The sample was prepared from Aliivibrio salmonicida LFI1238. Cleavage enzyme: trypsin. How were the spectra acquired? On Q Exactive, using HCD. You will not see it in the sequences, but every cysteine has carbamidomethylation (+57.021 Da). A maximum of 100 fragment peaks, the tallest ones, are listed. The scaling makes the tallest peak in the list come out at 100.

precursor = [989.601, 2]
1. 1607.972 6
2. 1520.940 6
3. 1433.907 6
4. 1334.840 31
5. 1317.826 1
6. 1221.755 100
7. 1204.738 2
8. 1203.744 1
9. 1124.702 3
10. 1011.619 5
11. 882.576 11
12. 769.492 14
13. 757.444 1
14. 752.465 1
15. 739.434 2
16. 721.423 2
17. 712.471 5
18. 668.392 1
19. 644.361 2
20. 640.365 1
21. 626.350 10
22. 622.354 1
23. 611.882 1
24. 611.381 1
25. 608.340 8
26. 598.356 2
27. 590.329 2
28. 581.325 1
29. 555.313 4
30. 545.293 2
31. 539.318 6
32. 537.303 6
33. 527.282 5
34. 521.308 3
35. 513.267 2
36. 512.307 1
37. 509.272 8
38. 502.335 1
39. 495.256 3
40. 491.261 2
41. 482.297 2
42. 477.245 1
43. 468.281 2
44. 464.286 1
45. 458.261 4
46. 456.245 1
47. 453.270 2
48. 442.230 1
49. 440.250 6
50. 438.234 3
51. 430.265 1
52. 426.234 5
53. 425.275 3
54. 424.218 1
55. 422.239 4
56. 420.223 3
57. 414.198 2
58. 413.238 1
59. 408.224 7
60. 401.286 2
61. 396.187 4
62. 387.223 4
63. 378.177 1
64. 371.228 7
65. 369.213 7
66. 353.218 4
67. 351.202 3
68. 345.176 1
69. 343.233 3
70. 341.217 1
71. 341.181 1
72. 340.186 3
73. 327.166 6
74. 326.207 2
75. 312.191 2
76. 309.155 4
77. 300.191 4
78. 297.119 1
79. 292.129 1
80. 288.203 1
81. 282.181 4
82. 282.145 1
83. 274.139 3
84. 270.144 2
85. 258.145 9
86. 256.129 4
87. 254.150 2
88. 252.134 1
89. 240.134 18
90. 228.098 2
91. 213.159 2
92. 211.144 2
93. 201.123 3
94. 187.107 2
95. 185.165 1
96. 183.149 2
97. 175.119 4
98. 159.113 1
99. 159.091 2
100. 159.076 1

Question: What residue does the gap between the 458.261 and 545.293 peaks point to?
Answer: Peak-to-peak difference 87.032; matches serine (S), residue mass 87.032.

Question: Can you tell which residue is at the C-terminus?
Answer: Arginine, i.e. R.

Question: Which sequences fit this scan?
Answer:
#1 ASVLSSVLPLEIGPLTLLR: 99%

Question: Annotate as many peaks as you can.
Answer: b2 at 159.076 | SV-CO internal at 159.113 | y1 at 175.119 | LP-CO internal at 183.149 | VL-CO internal at 185.165 | SV internal at 187.107 | LS internal at 201.123 | LP internal at 211.144 | VL internal at 213.159 | b3-H2O at 240.134 | SSV-H2O internal at 256.129 | b3 at 258.145 | SSV internal at 274.139 | SVL-H2O internal at 282.181 | y2 at 288.203 | SVL internal at 300.191 | PLT internal at 312.191 | PLE internal at 340.186 | a4 at 343.233 | b4-H2O at 353.218 | GPLT internal at 369.213 | b4 at 371.228 | SVLS internal at 387.223 | y3 at 401.286 | LEIG internal at 413.238 | PLTL internal at 425.275 | a5 at 430.265 | b5-H2O at 440.250 | LPLE internal at 453.270 | b5 at 458.261 | y4 at 502.335 | b6-H2O at 527.282 | b6 at 545.293 | y11^2 at 611.381 | y11^2+i at 611.882 | b7-H2O at 626.350 | b7 at 644.361 | y6 at 712.471 | b8-H2O at 739.434 | y7-NH3 at 752.465 | b8 at 757.444 | y7 at 769.492 | y8 at 882.576 | y9 at 1011.619 | y10 at 1124.702 | y11-H2O at 1203.744 | y11-NH3 at 1204.738 | y11 at 1221.755 | y12 at 1334.840 | y13 at 1433.907 | y14 at 1520.940 | y15 at 1607.972

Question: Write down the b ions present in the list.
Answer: b2, b3, b4, b5, b6, b7 and b8.

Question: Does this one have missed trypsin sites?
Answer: None present.